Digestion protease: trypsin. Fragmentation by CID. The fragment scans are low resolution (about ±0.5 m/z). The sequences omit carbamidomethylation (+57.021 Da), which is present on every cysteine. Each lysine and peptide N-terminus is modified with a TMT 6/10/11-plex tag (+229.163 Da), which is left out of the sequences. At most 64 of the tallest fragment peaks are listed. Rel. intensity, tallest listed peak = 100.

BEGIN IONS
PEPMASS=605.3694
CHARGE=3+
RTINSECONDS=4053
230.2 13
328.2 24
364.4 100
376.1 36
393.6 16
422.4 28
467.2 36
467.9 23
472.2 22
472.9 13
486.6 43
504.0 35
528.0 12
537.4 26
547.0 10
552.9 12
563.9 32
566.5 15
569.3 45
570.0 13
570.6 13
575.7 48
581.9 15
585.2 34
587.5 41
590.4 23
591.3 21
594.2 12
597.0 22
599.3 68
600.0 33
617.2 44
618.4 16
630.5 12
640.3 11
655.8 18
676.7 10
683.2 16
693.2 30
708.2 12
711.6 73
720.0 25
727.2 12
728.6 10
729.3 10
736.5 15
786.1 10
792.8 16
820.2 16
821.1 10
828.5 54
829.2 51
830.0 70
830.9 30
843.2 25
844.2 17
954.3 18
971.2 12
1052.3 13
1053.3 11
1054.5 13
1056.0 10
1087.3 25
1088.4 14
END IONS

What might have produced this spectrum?
LIRDPFPEIQK
Match confidence: almost certain

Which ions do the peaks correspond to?
376.1 (y1+), 504.0 (y2+), 617.2 (y3+), 843.2 (y5+), 422.4 (y5++), 1087.3 (y7+), 736.5 (y10++), 727.2 (b4+), 364.4 (b4++), 971.2 (b6+), 655.8 (b9++), 720.0 (b10++), 729.3 (y4-NH3+), 594.2 (b3-H2O+), 486.6 (b6++ or y6-H2O++), 618.4 (y3+ isotope), 844.2 (y5+ isotope), 1088.4 (y7+ isotope)

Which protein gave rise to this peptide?
Heparan sulfate glucosamine 3-O-sulfotransferase 1 (Hs3st1, O35310), residues 224 to 234.

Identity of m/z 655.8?
Ion: b9++. m/z: 655.8. Corresponds to the first 9 residues (LIRDPFPEI), charge 2+.

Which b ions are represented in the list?
b4, b6, b9 and b10.